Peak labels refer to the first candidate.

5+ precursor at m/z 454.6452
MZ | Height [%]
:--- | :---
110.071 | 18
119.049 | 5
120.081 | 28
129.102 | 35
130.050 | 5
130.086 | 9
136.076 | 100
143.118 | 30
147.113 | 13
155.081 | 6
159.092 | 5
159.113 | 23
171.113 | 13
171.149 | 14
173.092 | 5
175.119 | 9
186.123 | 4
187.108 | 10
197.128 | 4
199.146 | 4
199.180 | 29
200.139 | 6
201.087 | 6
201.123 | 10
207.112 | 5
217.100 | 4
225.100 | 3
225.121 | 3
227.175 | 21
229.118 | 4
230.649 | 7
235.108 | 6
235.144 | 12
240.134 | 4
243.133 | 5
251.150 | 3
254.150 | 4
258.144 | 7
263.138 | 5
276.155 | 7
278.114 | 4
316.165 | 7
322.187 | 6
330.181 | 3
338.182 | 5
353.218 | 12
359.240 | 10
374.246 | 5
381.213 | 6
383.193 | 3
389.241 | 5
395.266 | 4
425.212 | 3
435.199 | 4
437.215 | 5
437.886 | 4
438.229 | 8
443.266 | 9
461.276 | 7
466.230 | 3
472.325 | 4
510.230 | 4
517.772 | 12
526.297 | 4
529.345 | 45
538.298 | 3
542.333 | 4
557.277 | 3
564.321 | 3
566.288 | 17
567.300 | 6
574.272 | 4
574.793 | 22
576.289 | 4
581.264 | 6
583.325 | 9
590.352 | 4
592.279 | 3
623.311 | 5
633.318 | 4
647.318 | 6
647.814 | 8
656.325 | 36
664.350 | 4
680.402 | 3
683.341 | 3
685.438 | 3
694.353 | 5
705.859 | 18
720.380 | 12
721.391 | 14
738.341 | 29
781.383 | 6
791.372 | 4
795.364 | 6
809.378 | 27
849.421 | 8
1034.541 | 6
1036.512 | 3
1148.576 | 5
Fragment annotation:
147.113	y1
276.155	y2
389.241	y3
526.297	y4
583.325	y5
720.380	y6
849.421	y7
425.212	y7²⁺
1034.541	y9
517.772	y9²⁺
1148.576	y10
574.793	y10²⁺
656.325	y11²⁺
437.886	y11³⁺
705.859	y12²⁺
227.175	b2
374.246	b3
461.276	b4
129.102	y1-H2O
130.086	y1-NH3
258.144	y2-H2O
566.288	y5-NH3
647.318	y11-H2O²⁺
647.814	y11-NH3²⁺
443.266	b4-H2O
542.333	b5-H2O
199.180	a2
143.118	internal-AV-CO
159.113	internal-SV-CO
171.113	internal-AV
171.149	internal-VV-CO
173.092	internal-EA-CO
186.123	internal-GK
187.108	internal-SV
199.146	internal-VV
201.087	internal-EA
201.123	internal-VE-CO
207.112	internal-FS-CO
225.121	internal-LE-H2O
229.118	internal-VE
235.108	internal-FS
235.144	internal-VY-CO
243.133	internal-LE
251.150	internal-HL
263.138	internal-VY
278.114	internal-YN
437.215	internal-GHLE
110.071	H immonium
120.081	F immonium
136.076	Y immonium
Top hit: LIFSVEAVVYNGKEHGHLEK (prob. 0.99)
Modifications: none
Molecular formula: C104H161N27O30
Calculated monoisotopic mass: 2268.1903 Da
Intensity explained: 65%
From protein: Acetoacetyl-CoA synthetase (Aacs, Q9D2R0)
Species: Mus musculus
Stretches of unproven order: V5-V8, G12-K13

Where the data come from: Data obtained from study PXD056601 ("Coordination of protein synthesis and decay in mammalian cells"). The biological material was derived from Mus musculus. Proteins were cut into peptides with trypsin. MS/MS on Orbitrap Exploris 480, fragmentation by HCD.